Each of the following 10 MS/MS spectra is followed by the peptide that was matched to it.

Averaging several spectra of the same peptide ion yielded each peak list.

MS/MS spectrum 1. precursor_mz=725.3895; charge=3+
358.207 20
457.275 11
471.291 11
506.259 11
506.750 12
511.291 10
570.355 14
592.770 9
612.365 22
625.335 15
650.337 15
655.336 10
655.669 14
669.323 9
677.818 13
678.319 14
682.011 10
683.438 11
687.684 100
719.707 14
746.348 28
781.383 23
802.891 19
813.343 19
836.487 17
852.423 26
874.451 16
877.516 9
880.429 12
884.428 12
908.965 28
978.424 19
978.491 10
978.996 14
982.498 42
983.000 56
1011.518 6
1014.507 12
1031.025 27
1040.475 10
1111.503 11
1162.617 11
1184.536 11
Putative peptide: LPFIVLHGIGDQC[+57.0215]VNHGVAK, confident, 99%
Order not shown by the fragments: G10-D11, C13-V14, H16-V18
Fragment ions:
358.207 20 b3+
457.275 11 internal PFIV
471.291 11 b4+
506.259 11 ?
506.750 12 y9++
511.291 10 y5+
570.355 14 b5+
592.770 9 y11++
612.365 22 ?
625.335 15 y6+
650.337 15 ?
655.336 10 y18+++
655.669 14 y18+++ isotope
669.323 9 ?
677.818 13 y13++
678.319 14 y13++ isotope
682.011 10 ?
683.438 11 b6+
687.684 100 y19+++
719.707 14 p-NH3+++
746.348 28 y14++
781.383 23 ?
802.891 19 y15++
813.343 19 ?
836.487 17 ?
852.423 26 y16++
874.451 16 ?
877.516 9 b8+
880.429 12 ?
884.428 12 y8+
908.965 28 y17++
978.424 19 ?
978.491 10 ?
978.996 14 b18++
982.498 42 y18++
983.000 56 y18++ isotope
1011.518 6 ?
1014.507 12 b19++
1031.025 27 y19++
1040.475 10 ?
1111.503 11 ?
1162.617 11 ?
1184.536 11 y11+

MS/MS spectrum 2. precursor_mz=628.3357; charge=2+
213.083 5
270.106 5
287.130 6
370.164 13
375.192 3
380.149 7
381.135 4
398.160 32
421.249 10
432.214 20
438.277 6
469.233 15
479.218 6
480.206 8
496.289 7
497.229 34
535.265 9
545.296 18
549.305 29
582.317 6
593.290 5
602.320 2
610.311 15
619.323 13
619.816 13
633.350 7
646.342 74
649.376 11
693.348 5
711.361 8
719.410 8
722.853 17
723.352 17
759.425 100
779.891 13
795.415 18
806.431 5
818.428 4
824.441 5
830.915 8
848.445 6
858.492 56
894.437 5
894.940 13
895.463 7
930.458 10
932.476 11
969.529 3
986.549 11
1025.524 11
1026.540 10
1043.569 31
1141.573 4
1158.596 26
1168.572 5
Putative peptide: PDGQVITIGAER, confident, 99%
Order not shown by the fragments: A10-R12
Fragment ions:
213.083 5 b2+
270.106 5 b3+
287.130 6 y2-NH3+
370.164 13 a4+
375.192 3 y3+
380.149 7 b4-H2O+
381.135 4 b4-NH3+
398.160 32 b4+
421.249 10 ?
432.214 20 y4+
438.277 6 ?
469.233 15 a5+
479.218 6 b5-H2O+
480.206 8 b5-NH3+
496.289 7 ?
497.229 34 b5+
535.265 9 ?
545.296 18 y5+
549.305 29 ?
582.317 6 a6+
593.290 5 b6-NH3+
602.320 2 ?
610.311 15 b6+
619.323 13 p-H2O++
619.816 13 p-NH3++
633.350 7 ?
646.342 74 y6+
649.376 11 ?
693.348 5 b7-H2O+
711.361 8 b7+
719.410 8 ?
722.853 17 ?
723.352 17 ?
759.425 100 y7+
779.891 13 ?
795.415 18 ?
806.431 5 b8-H2O+
818.428 4 ?
824.441 5 b8+
830.915 8 ?
848.445 6 ?
858.492 56 y8+
894.437 5 ?
894.940 13 ?
895.463 7 ?
930.458 10 ?
932.476 11 ?
969.529 3 y9-NH3+
986.549 11 y9+
1025.524 11 ?
1026.540 10 y10-NH3+
1043.569 31 y10+
1141.573 4 y11-NH3+
1158.596 26 y11+
1168.572 5 ?

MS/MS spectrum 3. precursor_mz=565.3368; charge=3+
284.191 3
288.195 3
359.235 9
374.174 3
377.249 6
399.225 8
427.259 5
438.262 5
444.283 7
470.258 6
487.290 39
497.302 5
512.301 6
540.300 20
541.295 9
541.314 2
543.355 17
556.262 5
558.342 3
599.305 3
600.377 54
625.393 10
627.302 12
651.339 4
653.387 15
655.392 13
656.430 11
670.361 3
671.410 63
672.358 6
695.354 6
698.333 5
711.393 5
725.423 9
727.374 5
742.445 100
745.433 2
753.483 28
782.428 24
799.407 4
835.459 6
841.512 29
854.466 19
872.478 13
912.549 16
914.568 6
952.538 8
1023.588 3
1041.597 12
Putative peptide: LLGAAGGIEAVAAIQAIR, confident, 99%
Order not shown by the fragments: L1-G3, A4-G7, I17-R18
Fragment ions:
284.191 3 b3+
288.195 3 y2+
359.235 9 y3+
374.174 3 ?
377.249 6 ?
399.225 8 ?
427.259 5 ?
438.262 5 ?
444.283 7 ?
470.258 6 y4-NH3+
487.290 39 y4+
497.302 5 ?
512.301 6 y10-H2O++
540.300 20 b7+
541.295 9 b7+ isotope
541.314 2 ?
543.355 17 ?
556.262 5 ?
558.342 3 ?
599.305 3 ?
600.377 54 y5+
625.393 10 a8+
627.302 12 ?
651.339 4 ?
653.387 15 b8+
655.392 13 ?
656.430 11 ?
670.361 3 ?
671.410 63 y6+
672.358 6 ?
695.354 6 ?
698.333 5 ?
711.393 5 ?
725.423 9 y7-NH3+
727.374 5 ?
742.445 100 y7+
745.433 2 ?
753.483 28 ?
782.428 24 b9+
799.407 4 ?
835.459 6 b10-H2O+
841.512 29 y8+
854.466 19 ?
872.478 13 ?
912.549 16 y9+
914.568 6 ?
952.538 8 b11+
1023.588 3 ?
1041.597 12 y10+

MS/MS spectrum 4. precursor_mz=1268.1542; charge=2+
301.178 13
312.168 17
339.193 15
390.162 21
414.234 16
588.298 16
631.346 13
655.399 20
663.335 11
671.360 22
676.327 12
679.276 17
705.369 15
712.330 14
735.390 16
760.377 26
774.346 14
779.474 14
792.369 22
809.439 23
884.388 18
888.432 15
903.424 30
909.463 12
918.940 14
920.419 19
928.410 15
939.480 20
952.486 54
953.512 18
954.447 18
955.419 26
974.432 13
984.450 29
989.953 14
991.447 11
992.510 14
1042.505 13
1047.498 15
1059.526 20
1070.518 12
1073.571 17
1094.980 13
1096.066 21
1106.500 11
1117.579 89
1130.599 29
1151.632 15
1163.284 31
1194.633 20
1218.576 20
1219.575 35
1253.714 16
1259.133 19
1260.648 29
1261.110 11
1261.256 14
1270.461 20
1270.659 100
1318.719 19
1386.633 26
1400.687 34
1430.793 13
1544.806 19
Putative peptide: M[+15.9949]ELSTLTQANISLPFITATADGPK, probable, 90%
Order not shown by the fragments: E2-L3, S4-T7, S12-L13, P14-I16, T17-A18, T19-D21, G22-K24
Fragment ions:
301.178 13 y3+
312.168 17 ?
339.193 15 ?
390.162 21 b3+
414.234 16 internal LTQA
588.298 16 y6+
631.346 13 ?
655.399 20 ?
663.335 11 ?
671.360 22 ?
676.327 12 ?
679.276 17 ?
705.369 15 ?
712.330 14 ?
735.390 16 ?
760.377 26 y8+
774.346 14 b7-H2O+
779.474 14 ?
792.369 22 b7+
809.439 23 ?
884.388 18 ?
888.432 15 ?
903.424 30 b8-NH3+
909.463 12 ?
918.940 14 ?
920.419 19 b8+
928.410 15 ?
939.480 20 ?
952.486 54 ?
953.512 18 ?
954.447 18 ?
955.419 26 ?
974.432 13 b9-NH3+
984.450 29 ?
989.953 14 ?
991.447 11 b9+
992.510 14 ?
1042.505 13 ?
1047.498 15 ?
1059.526 20 ?
1070.518 12 ?
1073.571 17 y21++
1094.980 13 ?
1096.066 21 ?
1106.500 11 ?
1117.579 89 y11+
1130.599 29 ?
1151.632 15 ?
1163.284 31 ?
1194.633 20 y23++
1218.576 20 b11+
1219.575 35 ?
1253.714 16 ?
1259.133 19 p-H2O++
1260.648 29 ?
1261.110 11 ?
1261.256 14 ?
1270.461 20 ?
1270.659 100 ?
1318.719 19 ?
1386.633 26 ?
1400.687 34 b13-H2O+
1430.793 13 y14+
1544.806 19 y15+

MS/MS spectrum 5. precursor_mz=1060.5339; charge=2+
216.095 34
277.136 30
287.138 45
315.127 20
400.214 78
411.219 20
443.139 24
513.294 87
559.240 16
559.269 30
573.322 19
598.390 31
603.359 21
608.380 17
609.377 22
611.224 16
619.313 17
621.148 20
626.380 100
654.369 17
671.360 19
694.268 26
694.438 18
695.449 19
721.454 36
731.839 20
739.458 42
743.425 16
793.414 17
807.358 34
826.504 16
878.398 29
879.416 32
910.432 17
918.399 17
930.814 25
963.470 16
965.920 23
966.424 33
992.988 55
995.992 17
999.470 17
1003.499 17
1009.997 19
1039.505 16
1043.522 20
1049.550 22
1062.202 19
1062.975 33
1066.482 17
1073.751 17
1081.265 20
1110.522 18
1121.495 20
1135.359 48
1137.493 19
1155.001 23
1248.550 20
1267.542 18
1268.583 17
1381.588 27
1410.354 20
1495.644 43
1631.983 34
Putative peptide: NTAILLLDEATSALDSESEK, confident, 99%
Order not shown by the fragments: D8-E9, T11-S12, D15-K20
Fragment ions:
216.095 34 b2+
277.136 30 ?
287.138 45 b3+
315.127 20 ?
400.214 78 b4+
411.219 20 ?
443.139 24 ?
513.294 87 b5+
559.240 16 ?
559.269 30 ?
573.322 19 ?
598.390 31 a6+
603.359 21 ?
608.380 17 b6-H2O+
609.377 22 ?
611.224 16 ?
619.313 17 ?
621.148 20 ?
626.380 100 b6+
654.369 17 ?
671.360 19 ?
694.268 26 y6+
694.438 18 ?
695.449 19 ?
721.454 36 b7-H2O+
731.839 20 ?
739.458 42 b7+
743.425 16 ?
793.414 17 ?
807.358 34 y7+
826.504 16 ?
878.398 29 y8+
879.416 32 y8+ isotope
910.432 17 ?
918.399 17 ?
930.814 25 ?
963.470 16 ?
965.920 23 ?
966.424 33 ?
992.988 55 ?
995.992 17 ?
999.470 17 ?
1003.499 17 y19++
1009.997 19 ?
1039.505 16 ?
1043.522 20 ?
1049.550 22 ?
1062.202 19 ?
1062.975 33 ?
1066.482 17 y10+
1073.751 17 ?
1081.265 20 ?
1110.522 18 ?
1121.495 20 ?
1135.359 48 ?
1137.493 19 y11+
1155.001 23 ?
1248.550 20 y12-H2O+
1267.542 18 ?
1268.583 17 ?
1381.588 27 y13+
1410.354 20 ?
1495.644 43 ?
1631.983 34 ?

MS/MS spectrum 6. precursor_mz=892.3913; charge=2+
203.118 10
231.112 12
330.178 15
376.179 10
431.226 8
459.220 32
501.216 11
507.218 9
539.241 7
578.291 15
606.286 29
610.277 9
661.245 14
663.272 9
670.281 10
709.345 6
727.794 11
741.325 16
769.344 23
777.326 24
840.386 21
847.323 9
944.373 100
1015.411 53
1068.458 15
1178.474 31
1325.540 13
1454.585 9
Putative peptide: MVVEFYAPWC[+57.0215]GHC[+57.0215]K, confident, 99%
Protein: Protein disulfide-isomerase (PDI, P52588)
Location: 54-67
Organism: Zea mays
Order not shown by the fragments: M1-V2, G11-K14
Fragment ions:
203.118 10 a2+
231.112 12 b2+
330.178 15 b3+
376.179 10 internal VEF
431.226 8 a4+
459.220 32 b4+
501.216 11 y4+
507.218 9 ?
539.241 7 internal VEFY
578.291 15 a5+
606.286 29 b5+
610.277 9 ?
661.245 14 y5+
663.272 9 y10++
670.281 10 ?
709.345 6 ?
727.794 11 y11++
741.325 16 ?
769.344 23 b6+
777.326 24 y12++
840.386 21 b7+
847.323 9 y6+
944.373 100 y7+
1015.411 53 y8+
1068.458 15 ?
1178.474 31 y9+
1325.540 13 y10+
1454.585 9 y11+

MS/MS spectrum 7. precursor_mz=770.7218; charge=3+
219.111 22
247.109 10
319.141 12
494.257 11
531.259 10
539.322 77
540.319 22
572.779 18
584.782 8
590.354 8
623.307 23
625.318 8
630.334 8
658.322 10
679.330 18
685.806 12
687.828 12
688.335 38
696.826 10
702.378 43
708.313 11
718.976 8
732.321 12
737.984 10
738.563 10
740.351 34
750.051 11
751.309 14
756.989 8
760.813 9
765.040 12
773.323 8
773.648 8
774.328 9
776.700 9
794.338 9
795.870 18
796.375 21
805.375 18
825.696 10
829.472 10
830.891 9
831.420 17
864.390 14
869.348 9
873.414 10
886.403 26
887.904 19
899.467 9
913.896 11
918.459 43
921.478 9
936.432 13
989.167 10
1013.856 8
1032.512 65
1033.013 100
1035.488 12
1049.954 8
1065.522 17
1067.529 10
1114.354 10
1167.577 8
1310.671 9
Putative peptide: M[+15.9949]VPTKPM[+15.9949]VVETFSQ[+0.9840]YPPLGR, probable, 90%
Protein: Elongation factor 1-alpha (EF1A, Q41803)
Location: 392-411
Organism: Zea mays
Order not shown by the fragments: M1-V2, P3-E10, P16-R20
Fragment ions:
219.111 22 a2+
247.109 10 b2+
319.141 12 ?
494.257 11 ?
531.259 10 ?
539.322 77 y5+
540.319 22 y5+ isotope
572.779 18 b10++
584.782 8 ?
590.354 8 ?
623.307 23 b11++
625.318 8 ?
630.334 8 ?
658.322 10 ?
679.330 18 ?
685.806 12 ?
687.828 12 b12-H2O++
688.335 38 b12-NH3++
696.826 10 b12++
702.378 43 y6+
708.313 11 ?
718.976 8 ?
732.321 12 ?
737.984 10 ?
738.563 10 ?
740.351 34 b13++
750.051 11 ?
751.309 14 ?
756.989 8 ?
760.813 9 ?
765.040 12 p-NH3+++
773.323 8 ?
773.648 8 ?
774.328 9 ?
776.700 9 ?
794.338 9 ?
795.870 18 b14-H2O++
796.375 21 b14-NH3++
805.375 18 ?
825.696 10 ?
829.472 10 ?
830.891 9 ?
831.420 17 y7+
864.390 14 ?
869.348 9 ?
873.414 10 ?
886.403 26 b15++
887.904 19 ?
899.467 9 ?
913.896 11 ?
918.459 43 y8+
921.478 9 ?
936.432 13 ?
989.167 10 ?
1013.856 8 ?
1032.512 65 y18++
1033.013 100 y18++ isotope
1035.488 12 ?
1049.954 8 ?
1065.522 17 y9+
1067.529 10 ?
1114.354 10 ?
1167.577 8 ?
1310.671 9 ?

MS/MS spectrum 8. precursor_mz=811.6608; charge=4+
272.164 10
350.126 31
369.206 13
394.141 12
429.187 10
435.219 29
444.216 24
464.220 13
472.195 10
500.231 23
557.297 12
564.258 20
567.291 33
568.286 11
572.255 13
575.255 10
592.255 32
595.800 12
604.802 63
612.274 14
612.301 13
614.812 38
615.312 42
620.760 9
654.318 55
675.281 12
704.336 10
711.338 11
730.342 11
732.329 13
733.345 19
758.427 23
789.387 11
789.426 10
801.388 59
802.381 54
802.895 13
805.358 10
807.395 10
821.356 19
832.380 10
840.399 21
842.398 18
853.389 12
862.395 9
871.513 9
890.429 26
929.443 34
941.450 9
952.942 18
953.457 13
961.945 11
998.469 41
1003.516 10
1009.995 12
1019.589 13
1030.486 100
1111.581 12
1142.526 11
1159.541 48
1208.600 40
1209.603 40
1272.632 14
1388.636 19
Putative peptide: LQEEAEGC[+57.0215]SLLHNQLLSIPIGTWSPHTGR, probable, 90%
Order not shown by the fragments: L1-E4, A5-E6, G7-Q14, L15-S17, P19-I20, P25-R29
Fragment ions:
272.164 10 ?
350.126 31 ?
369.206 13 internal PIGT
394.141 12 ?
429.187 10 ?
435.219 29 ?
444.216 24 ?
464.220 13 ?
472.195 10 ?
500.231 23 b4+
557.297 12 ?
564.258 20 ?
567.291 33 y5+
568.286 11 y5+ isotope
572.255 13 ?
575.255 10 ?
592.255 32 ?
595.800 12 y11-H2O++
604.802 63 y11++
612.274 14 ?
612.301 13 ?
614.812 38 ?
615.312 42 ?
620.760 9 ?
654.318 55 y6+
675.281 12 ?
704.336 10 ?
711.338 11 ?
730.342 11 ?
732.329 13 b13-H2O++
733.345 19 ?
758.427 23 ?
789.387 11 ?
789.426 10 ?
801.388 59 ?
802.381 54 ?
802.895 13 ?
805.358 10 b14++
807.395 10 p-NH3++++
821.356 19 ?
832.380 10 ?
840.399 21 y7+
842.398 18 ?
853.389 12 b15-NH3++
862.395 9 ?
871.513 9 ?
890.429 26 ?
929.443 34 ?
941.450 9 y8+
952.942 18 b17-H2O++
953.457 13 b17-NH3++
961.945 11 b17++
998.469 41 y9+
1003.516 10 ?
1009.995 12 b18-NH3++
1019.589 13 ?
1030.486 100 ?
1111.581 12 ?
1142.526 11 ?
1159.541 48 ?
1208.600 40 y11+
1209.603 40 y11+ isotope
1272.632 14 y23++
1388.636 19 ?

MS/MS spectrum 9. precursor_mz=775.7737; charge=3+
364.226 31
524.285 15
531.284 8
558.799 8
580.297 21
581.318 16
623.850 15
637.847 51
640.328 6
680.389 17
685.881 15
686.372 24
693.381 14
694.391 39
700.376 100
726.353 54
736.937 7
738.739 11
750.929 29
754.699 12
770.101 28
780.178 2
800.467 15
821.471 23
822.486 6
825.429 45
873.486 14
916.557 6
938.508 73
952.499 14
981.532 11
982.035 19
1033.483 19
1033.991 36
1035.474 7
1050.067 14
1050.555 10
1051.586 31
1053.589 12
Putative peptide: LIHTDLKPENILLVSSEYIK, confident, 99%
Order not shown by the fragments: T4-D5, P8-E9, S15-K20
Fragment ions:
364.226 31 b3+
524.285 15 b9++
531.284 8 ?
558.799 8 ?
580.297 21 b5+
581.318 16 b10++
623.850 15 ?
637.847 51 b11++
640.328 6 ?
680.389 17 internal PENILL
685.881 15 b12-NH3++
686.372 24 b12-NH3++ isotope
693.381 14 b6+
694.391 39 b12++
700.376 100 y18+++
726.353 54 y6+
736.937 7 ?
738.739 11 ?
750.929 29 b13++
754.699 12 ?
770.101 28 p-NH3+++
780.178 2 ?
800.467 15 b14++
821.471 23 b7+
822.486 6 b7+ isotope
825.429 45 y7+
873.486 14 y15++
916.557 6 ?
938.508 73 y8+
952.499 14 ?
981.532 11 y17++
982.035 19 y17++ isotope
1033.483 19 ?
1033.991 36 ?
1035.474 7 ?
1050.067 14 y18++
1050.555 10 y18++ isotope
1051.586 31 y9+
1053.589 12 ?

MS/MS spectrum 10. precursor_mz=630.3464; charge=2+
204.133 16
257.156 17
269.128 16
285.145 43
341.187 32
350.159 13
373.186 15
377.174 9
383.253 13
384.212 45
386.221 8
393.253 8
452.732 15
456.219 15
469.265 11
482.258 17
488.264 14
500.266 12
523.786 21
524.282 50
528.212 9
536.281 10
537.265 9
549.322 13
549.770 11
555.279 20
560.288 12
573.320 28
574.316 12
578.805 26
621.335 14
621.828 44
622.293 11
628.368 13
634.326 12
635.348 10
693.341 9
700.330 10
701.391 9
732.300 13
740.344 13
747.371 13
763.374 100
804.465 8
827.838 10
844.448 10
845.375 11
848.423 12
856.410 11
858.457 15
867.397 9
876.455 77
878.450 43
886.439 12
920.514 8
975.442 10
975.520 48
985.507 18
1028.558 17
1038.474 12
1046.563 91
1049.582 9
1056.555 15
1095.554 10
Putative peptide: NVAVIAHVDHGK, confident, 99%
Order not shown by the fragments: A6-H7, G11-K12
Fragment ions:
204.133 16 y2+
257.156 17 a3+
269.128 16 ?
285.145 43 b3+
341.187 32 y3+
350.159 13 ?
373.186 15 y7-H2O++
377.174 9 ?
383.253 13 ?
384.212 45 b4+
386.221 8 ?
393.253 8 ?
452.732 15 ?
456.219 15 y4+
469.265 11 ?
482.258 17 ?
488.264 14 y9++
500.266 12 ?
523.786 21 y10++
524.282 50 ?
528.212 9 ?
536.281 10 ?
537.265 9 y5-H2O+
549.322 13 ?
549.770 11 ?
555.279 20 y5+
560.288 12 ?
573.320 28 y11++
574.316 12 ?
578.805 26 ?
621.335 14 p-H2O++
621.828 44 p-NH3++
622.293 11 ?
628.368 13 ?
634.326 12 ?
635.348 10 ?
693.341 9 ?
700.330 10 ?
701.391 9 ?
732.300 13 ?
740.344 13 ?
747.371 13 ?
763.374 100 y7+
804.465 8 b8+
827.838 10 ?
844.448 10 ?
845.375 11 ?
848.423 12 ?
856.410 11 ?
858.457 15 y8-H2O+
867.397 9 ?
876.455 77 y8+
878.450 43 ?
886.439 12 ?
920.514 8 ?
975.442 10 ?
975.520 48 y9+
985.507 18 ?
1028.558 17 y10-H2O+
1038.474 12 ?
1046.563 91 y10+
1049.582 9 ?
1056.555 15 b10+
1095.554 10 b11-H2O+

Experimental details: Material from Zea mays was analysed. Fragmentation technique: CID.